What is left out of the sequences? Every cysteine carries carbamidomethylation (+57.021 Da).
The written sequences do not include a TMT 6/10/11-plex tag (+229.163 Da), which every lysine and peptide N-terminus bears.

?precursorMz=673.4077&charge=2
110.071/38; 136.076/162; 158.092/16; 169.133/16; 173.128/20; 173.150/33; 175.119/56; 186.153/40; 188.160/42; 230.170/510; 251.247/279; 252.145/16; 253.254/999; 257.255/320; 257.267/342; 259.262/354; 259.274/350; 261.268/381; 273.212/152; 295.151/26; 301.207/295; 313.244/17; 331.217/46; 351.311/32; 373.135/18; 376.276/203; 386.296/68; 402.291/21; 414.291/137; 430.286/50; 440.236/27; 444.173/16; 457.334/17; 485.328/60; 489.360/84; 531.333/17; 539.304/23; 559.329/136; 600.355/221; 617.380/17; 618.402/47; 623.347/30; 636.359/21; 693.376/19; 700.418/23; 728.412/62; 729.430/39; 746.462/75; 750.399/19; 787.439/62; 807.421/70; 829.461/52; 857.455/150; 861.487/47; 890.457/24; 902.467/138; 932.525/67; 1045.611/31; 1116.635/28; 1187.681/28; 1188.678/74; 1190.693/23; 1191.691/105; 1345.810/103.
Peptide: AIADQEIK
Match probability: 99%
Competing matches: none
Molecular formula: C54[13C]8H106N12[15N]2O18
Monoisotopic mass: 1344.8019 Da
Bonds covered: 7 of 7
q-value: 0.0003
Protein match: Beta'-coat protein (MGAL_10B047961, A0A8B6CNW7)
Location: 329-336
Residues whose order the peaks leave open: none
Peak labels: 230.170 tag ion, 273.212 a1, 301.207 b1, 373.135 internal-DQE, 376.276 y1, 386.296 a2, 414.291 b2, 444.173 internal-ADQE, 457.334 a3, 485.328 b3, 489.360 y2, 600.355 b4, 618.402 y3, 700.418 a5, 728.412 b5, 729.430 y4-NH3, 746.462 y4, 829.461 a6, 857.455 b6, 861.487 y5, 932.525 y6, 1045.611 y7, 1345.810 prec
Further peaks fit a co-eluting peptide: TVELDDYM[Oxidation]GGGPVQHR (3+, m/z 673.66): 175.119 y1, 430.286 b2, 440.236 y3, 539.304 y4, 559.329 b3, 636.359 y5, 693.376 y6, 750.399 y7, 787.439 b5, 807.421 y8, 902.467 b6

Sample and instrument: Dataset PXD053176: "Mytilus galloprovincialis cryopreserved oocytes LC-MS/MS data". The sample was taken from Mytilus galloprovincialis. Conditions of this sample: material: oocytes; multiplexed conditions: seawater control, DMSO 1.5 M, ethylene glycol 1.5 M, each cryoprotectant with flash freezing or monitored slow freezing; fraction: 3. The digesting enzyme was trypsin. Tandem mass spectra were obtained on LTQ Orbitrap Elite.